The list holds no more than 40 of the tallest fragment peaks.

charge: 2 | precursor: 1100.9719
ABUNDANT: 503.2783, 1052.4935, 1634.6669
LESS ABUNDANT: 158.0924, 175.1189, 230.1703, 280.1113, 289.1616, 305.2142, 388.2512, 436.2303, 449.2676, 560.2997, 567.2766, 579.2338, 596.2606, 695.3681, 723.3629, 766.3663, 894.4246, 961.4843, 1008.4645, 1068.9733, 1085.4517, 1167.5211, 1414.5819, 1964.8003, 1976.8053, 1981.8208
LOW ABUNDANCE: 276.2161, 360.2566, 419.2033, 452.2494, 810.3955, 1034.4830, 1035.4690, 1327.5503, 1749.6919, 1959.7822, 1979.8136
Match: (tmtpro)-M(ox)DGYSC(cam)DGTQGIC(cam)FGGR
Reliability: 0.99
Mods: a TMTpro tag on the N-terminus, oxidation on M1, carbamidomethylation on C6 and carbamidomethylation on C13
Chemical formula: C83[13C]7H138N24[15N]2O32S3
Theoretical neutral mass: 2199.9308 Da
Explained intensity: 78%
Residues whose order the peaks leave open: G3-Y4, G8-T9, G11-I12
Peak annotations:
1052.4935: y10
503.2783: b2-CH4SO
1634.6669: y15
1085.4517: b7-CH4SO
766.3663: y7
723.3629: b4-CH4SO
305.2142: cleaved tag
596.2606: y5
175.1189: y1
436.2303: y4
1068.9733: prec-CH4SO 2+
579.2338: y5-NH3
560.2997: b3-CH4SO
894.4246: y8
1414.5819: y13
158.0924: y1-NH3
1167.5211: y11
289.1616: y3
567.2766: b2
1034.4830: y10-H2O
1327.5503: y12
810.3955: b5-CH4SO
1035.4690: y10-NH3
452.2494: b1
1749.6919: y16
419.2033: y4-NH3

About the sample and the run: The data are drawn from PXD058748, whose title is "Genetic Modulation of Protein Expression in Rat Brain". Origin (species): Rattus norvegicus. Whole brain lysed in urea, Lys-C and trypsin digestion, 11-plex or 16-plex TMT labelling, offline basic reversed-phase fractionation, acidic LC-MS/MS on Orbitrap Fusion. Experimental condition: material: whole brain. Proteolysis was carried out with trypsin. Instrument = Orbitrap Fusion; fragmentation = HCD.